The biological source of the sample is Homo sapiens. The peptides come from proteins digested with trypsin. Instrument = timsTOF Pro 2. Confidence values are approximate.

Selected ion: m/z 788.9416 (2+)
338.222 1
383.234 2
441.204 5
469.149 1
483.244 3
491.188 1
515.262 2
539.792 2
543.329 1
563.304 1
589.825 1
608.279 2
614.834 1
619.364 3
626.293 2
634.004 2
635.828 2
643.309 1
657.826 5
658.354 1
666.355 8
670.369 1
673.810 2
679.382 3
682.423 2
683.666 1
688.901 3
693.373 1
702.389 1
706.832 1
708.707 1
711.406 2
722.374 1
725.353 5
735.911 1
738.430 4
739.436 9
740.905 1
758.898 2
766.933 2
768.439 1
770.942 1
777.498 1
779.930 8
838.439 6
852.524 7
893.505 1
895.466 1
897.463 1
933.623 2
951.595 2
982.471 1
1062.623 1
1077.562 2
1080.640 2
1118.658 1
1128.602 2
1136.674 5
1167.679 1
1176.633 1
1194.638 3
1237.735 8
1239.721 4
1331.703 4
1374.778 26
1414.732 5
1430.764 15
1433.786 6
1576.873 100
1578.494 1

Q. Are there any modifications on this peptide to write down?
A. None.

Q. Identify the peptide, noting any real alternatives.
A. TTHTGQVLGSLVHVK (prob. 99%)

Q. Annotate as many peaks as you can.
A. 383.23: y3, 682.42: y6, 739.44: y7, 852.52: y8, 951.60: y9, 1136.67: y11, 1237.74: y12, 619.36: y12++, 1374.78: y13, 738.43: y14++, 441.20: b4, 626.29: b6, 725.35: b7, 838.44: b8, 895.47: b9, 1194.64: b12, 1331.70: b13, 666.36: b13++, 1430.76: b14, 1062.62: y10-NH3, 1118.66: y11-H2O, 679.38: y13-NH3++, 608.28: b6-H2O, 483.24: b10-NH3++, 1077.56: b11-H2O, 1176.63: b12-H2O, 779.93: precursor-H2O++, 1576.87: precursor

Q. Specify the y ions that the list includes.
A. y3, y6, y7, y8, y9, y11, y12, y13 and y14.

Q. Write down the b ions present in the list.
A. b4, b6, b7, b8, b9, b12, b13 and b14.

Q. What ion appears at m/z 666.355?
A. What appears at m/z 666.355 is b13++, namely the first 13 residues (TTHTGQVLGSLVH), charge 2+.